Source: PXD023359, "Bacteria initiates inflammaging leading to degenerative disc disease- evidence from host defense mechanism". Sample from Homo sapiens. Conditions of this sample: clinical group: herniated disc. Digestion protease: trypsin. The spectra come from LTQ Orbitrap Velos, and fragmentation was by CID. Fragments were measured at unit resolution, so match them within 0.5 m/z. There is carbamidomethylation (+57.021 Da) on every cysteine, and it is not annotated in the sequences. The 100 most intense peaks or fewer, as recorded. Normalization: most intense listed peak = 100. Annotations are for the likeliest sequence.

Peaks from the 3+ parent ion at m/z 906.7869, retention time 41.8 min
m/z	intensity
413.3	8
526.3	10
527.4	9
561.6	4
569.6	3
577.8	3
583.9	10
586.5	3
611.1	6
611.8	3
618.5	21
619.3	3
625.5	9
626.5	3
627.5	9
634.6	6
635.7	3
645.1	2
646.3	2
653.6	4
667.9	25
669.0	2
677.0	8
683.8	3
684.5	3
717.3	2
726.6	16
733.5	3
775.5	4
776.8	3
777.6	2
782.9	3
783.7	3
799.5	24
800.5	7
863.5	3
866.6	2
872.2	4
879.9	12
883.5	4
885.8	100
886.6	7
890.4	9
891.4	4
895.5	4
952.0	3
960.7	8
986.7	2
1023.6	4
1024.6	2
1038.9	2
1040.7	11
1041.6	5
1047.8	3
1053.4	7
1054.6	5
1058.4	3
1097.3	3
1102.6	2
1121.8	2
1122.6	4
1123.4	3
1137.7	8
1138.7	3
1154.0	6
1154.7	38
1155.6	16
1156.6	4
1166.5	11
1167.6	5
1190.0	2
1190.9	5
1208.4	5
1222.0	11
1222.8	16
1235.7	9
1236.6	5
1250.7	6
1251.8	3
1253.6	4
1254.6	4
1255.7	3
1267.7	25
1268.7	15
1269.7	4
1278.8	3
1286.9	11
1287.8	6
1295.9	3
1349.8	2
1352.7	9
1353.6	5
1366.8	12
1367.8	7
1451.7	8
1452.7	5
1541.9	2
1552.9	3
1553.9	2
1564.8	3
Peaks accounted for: nothing assigned
Likeliest peptide: unassigned
Neutral mass: 2717.339 Da